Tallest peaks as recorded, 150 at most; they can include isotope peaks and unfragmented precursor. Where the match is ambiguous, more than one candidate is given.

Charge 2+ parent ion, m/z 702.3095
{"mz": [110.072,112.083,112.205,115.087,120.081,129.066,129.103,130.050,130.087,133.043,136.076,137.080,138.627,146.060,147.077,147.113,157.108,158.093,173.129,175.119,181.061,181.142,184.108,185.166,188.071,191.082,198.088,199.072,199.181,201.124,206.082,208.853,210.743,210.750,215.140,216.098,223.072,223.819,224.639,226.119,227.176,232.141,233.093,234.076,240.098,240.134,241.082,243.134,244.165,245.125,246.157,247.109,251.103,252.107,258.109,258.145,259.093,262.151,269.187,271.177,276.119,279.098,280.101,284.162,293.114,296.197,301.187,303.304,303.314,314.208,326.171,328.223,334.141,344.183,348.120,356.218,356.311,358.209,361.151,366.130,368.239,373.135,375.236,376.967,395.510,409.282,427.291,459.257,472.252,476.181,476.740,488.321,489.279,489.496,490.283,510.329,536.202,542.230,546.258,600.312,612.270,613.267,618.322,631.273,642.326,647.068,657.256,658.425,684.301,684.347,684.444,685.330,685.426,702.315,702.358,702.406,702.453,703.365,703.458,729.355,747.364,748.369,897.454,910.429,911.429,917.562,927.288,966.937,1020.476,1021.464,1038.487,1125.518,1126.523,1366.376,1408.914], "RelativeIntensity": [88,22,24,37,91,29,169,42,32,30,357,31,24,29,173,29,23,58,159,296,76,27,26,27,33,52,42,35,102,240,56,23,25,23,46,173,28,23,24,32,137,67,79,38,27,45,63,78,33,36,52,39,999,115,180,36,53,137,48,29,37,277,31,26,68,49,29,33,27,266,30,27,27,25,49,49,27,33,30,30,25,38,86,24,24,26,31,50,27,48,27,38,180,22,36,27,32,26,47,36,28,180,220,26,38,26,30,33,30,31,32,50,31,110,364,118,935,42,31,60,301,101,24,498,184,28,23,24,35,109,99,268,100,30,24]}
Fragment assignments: 175.119 = y1; 262.151 = y2; 375.236 = y3; 489.279 = y4; 618.322 = y5; 747.364 = y6; 910.429 = y7; 1038.487 = y8; 1125.518 = y9; 279.098 = b2; 366.130 = b3; 657.256 = b5; 157.108 = y1-H2O; 158.093 = y1-NH3; 245.125 = y2-NH3; 358.209 = y3-NH3; 472.252 = y4-NH3; 600.312 = y5-H2O; 729.355 = y6-H2O; 1020.476 = y8-H2O; 1021.464 = y8-NH3; 348.120 = b3-H2O; 476.181 = b4-H2O; 251.103 = a2; 173.129 = internal IS-CO; 198.088 = internal SQ-H2O; 201.124 = internal IS; 216.098 = internal SQ; 241.082 = internal EE-H2O; 259.093 = internal EE; 293.114 = internal YE; 373.135 = internal EEN; 536.202 = internal YEEN; 136.076 = immonium Y; 137.080 = immonium Y 13C; 252.107 = a2 13C; 280.101 = b2 13C; 490.283 = y4 13C; 748.369 = y6 13C; 911.429 = y7 13C; 1126.523 = y9 13C
Proposed peptide: DYSQYEENISR (prob. 99%)
Modified residues: none; Mass error: +3.1 ppm; Intensity explained: 50%; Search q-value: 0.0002; Organism: Mus musculus; Residues whose order the peaks leave open: D1-Y2

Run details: The sample comes from Mus musculus. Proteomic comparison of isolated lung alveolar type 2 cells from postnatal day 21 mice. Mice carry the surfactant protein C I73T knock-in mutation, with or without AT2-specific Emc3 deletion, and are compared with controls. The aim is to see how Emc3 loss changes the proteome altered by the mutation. Experimental condition: strain: C57BL/6J; material: isolated lung alveolar type 2 cells; genotype: Sftpc I73T knock-in with Emc3 deletion in AT2 cells (I73T/CreERT;Emc3 flox/flox). Digestion: trypsin. The mass spectrometer used was Q Exactive HF, with HCD as the fragmentation method.